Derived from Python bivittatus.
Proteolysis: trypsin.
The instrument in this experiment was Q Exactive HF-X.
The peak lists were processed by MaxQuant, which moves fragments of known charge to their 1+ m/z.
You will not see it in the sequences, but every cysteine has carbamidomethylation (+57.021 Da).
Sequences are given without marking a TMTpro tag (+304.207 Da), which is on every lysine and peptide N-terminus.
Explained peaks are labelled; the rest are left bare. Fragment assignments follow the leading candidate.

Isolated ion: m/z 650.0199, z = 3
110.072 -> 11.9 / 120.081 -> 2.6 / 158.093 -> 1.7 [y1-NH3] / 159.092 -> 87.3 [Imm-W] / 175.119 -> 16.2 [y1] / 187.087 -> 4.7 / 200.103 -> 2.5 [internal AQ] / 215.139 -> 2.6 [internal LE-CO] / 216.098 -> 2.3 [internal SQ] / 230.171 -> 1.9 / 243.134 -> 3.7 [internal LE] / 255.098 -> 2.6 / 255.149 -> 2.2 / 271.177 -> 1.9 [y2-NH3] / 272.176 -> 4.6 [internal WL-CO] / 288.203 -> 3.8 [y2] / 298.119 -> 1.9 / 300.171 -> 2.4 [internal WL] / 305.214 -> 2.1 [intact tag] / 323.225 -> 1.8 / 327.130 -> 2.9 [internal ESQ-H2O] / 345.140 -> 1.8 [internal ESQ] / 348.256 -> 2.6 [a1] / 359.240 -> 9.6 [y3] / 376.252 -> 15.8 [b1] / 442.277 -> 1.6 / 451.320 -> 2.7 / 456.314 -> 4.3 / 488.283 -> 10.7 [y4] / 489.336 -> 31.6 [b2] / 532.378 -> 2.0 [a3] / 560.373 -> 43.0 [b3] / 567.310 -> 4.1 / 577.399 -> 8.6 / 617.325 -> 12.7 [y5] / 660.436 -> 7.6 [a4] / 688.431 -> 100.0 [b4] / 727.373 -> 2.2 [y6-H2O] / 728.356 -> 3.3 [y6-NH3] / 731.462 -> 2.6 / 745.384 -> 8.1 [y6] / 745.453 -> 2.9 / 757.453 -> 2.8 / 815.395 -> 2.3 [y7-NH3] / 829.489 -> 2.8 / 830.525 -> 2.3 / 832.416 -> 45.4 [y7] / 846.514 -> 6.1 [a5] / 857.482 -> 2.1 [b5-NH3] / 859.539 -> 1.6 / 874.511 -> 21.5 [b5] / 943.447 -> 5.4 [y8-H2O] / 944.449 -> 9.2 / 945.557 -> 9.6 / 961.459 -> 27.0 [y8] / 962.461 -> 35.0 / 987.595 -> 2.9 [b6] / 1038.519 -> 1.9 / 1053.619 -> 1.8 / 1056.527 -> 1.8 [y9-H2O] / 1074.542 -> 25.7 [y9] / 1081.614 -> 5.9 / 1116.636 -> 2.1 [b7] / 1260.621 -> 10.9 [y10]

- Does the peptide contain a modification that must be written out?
  No reportable modification.

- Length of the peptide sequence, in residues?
  14 residues long.

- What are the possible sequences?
  ALAQWLESQEEAIR (confidence 99%)